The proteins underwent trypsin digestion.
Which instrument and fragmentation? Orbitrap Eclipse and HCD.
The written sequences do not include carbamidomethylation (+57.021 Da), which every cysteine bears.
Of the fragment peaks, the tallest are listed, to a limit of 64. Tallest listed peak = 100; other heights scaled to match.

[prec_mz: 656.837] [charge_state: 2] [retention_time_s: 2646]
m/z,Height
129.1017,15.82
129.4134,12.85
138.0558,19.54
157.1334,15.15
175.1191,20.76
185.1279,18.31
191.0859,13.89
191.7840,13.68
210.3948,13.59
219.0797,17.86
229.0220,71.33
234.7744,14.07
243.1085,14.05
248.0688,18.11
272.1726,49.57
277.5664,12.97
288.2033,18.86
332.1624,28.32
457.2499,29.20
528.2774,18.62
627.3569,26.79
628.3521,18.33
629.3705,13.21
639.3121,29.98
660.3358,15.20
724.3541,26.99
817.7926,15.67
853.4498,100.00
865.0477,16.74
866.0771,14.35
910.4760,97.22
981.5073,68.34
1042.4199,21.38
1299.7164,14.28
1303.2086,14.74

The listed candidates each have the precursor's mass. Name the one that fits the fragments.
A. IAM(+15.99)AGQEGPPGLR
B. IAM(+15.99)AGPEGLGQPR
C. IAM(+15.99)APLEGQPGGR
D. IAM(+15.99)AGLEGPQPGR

The answer is B.

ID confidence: near certain
Peak annotations:
y1	175.1191
y2	272.1726
y4	457.2499
y6	627.3569
y8	853.4498
y9	910.4760
y10	981.5073
b2	185.1279
b3	332.1624
a2	157.1334
int. AM(+15.99)-CO	191.0859
int. AM(+15.99)	219.0797